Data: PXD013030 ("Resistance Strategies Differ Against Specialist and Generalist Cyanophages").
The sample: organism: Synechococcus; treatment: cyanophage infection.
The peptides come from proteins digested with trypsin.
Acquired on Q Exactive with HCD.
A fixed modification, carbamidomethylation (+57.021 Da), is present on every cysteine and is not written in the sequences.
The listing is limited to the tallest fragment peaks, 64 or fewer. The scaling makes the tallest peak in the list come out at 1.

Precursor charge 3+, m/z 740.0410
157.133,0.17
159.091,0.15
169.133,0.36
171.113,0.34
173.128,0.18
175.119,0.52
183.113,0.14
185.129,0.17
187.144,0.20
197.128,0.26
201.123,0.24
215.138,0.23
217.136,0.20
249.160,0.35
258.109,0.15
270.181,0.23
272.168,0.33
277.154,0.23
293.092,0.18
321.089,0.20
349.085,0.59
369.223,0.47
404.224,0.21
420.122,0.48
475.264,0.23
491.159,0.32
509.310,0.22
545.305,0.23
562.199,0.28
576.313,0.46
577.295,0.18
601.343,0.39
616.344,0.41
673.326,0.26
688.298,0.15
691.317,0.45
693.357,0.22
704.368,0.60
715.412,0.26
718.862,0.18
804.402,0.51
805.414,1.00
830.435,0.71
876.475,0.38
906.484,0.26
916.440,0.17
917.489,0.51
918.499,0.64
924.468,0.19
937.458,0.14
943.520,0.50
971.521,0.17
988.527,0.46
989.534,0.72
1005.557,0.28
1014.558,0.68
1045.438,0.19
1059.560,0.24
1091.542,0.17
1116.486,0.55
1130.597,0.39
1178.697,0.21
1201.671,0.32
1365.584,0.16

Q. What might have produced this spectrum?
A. LMEQGELDEAIALTQTATQR
Conf.: high, 99%

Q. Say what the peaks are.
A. 175.119 is y1 | 404.224 is y3 | 475.264 is y4 | 576.313 is y5 | 704.368 is y6 | 805.414 is y7 | 918.499 is y8 | 989.534 is y9 | 830.435 is y15(2+) | 688.298 is b6 | 1045.438 is b9 | 1116.486 is b10 | 971.521 is y9-H2O | 217.136 is a2